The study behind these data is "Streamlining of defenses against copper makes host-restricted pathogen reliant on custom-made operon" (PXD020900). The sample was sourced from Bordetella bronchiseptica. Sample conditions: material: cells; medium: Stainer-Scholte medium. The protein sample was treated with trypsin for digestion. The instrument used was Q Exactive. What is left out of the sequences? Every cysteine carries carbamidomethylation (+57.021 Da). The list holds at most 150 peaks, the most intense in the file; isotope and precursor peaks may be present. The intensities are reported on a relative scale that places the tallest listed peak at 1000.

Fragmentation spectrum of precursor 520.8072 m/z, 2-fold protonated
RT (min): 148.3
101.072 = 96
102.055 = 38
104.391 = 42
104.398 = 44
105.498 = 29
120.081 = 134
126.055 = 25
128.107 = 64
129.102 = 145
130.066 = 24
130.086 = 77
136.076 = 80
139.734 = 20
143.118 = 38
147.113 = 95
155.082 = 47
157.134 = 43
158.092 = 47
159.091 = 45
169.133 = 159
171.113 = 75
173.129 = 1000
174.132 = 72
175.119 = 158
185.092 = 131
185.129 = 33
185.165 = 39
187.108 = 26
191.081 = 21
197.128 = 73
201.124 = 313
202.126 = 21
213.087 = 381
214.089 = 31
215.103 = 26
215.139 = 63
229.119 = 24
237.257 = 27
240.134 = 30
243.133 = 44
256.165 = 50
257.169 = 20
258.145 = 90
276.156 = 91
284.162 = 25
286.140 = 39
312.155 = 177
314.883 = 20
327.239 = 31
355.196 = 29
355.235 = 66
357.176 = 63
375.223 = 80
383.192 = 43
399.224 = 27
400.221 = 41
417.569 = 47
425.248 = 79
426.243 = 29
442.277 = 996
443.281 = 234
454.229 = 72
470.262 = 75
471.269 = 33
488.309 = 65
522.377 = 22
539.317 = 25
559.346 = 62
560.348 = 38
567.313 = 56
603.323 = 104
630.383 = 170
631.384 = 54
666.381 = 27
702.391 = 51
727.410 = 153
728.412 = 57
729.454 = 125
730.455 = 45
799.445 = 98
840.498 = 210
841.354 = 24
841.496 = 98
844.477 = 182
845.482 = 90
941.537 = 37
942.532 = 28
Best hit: VPDVAALVEK [highly likely, 90%]
Modified residues: none
Elemental formula: C47H81N11O15
Monoisotopic mass: 1039.5914 Da
Intensity explained: 29%
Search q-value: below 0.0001
From protein: Electron transfer flavoprotein subunit beta (etfB, A0A0H3LQN4)
Protein positions: 232-241
Precursor neutral mass: 1039.600 Da
Residues whose order the peaks leave open: none
Marked peaks:
ion	m/z
y1	147.113
y2	276.156
y3	375.223
y4	488.309
y5	559.346
y6	630.383
y7	729.454
y8	844.477
y9	941.537
b2	197.128
b3	312.155
b7	666.381
y1-H2O	129.102
y1-NH3	130.086
y2-H2O	258.145
a2	169.133
a3	284.162
internal-AAL	256.165
internal-DVA	286.140
internal-VAAL	355.235
internal-DVAA	357.176
internal-PDVA	383.192
internal-PDVAA	454.229
internal-PDVAAL	567.313
E immonium	102.055
internal-AAL isotope	257.169
y5 isotope	560.348
y6 isotope	631.384
y7 isotope	730.455
y8 isotope	845.482
y9 isotope	942.532